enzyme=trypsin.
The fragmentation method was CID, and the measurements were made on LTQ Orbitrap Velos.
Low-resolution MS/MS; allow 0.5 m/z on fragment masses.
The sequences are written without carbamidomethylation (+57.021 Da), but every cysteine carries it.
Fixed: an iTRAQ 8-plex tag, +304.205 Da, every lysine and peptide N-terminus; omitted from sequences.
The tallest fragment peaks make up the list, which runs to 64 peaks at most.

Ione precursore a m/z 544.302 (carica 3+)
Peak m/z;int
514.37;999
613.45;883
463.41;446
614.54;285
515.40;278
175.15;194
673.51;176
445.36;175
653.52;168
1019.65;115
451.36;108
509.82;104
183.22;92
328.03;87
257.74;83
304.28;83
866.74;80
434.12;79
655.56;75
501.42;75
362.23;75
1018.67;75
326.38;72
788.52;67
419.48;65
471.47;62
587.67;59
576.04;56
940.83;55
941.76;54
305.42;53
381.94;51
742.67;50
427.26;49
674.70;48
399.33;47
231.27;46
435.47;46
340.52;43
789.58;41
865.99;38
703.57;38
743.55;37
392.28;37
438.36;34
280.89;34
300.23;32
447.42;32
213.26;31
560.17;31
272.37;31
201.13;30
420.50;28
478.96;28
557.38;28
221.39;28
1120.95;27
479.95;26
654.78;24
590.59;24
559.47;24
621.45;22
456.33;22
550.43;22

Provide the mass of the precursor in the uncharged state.
Applying (m/z − 1.00728) × 3 yields 1629.884 Da.

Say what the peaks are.
175.15 = y1, 304.28 = y2, 514.37 = y4, 257.74 = y4²⁺, 613.45 = y5, 362.23 = b1, 463.41 = b2, 673.51 = b4, 788.52 = b5, 1018.67 = b7, 509.82 = b7²⁺, 559.47 = b8²⁺, 399.33 = y3-H2O, 445.36 = b2-H2O or b6²⁺, 515.40 = y4 M+1, 614.54 = y5 M+1, 674.70 = b4 M+1, 789.58 = b5 M+1

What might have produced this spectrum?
{"GTPLDTEVPLER": "almost certain"}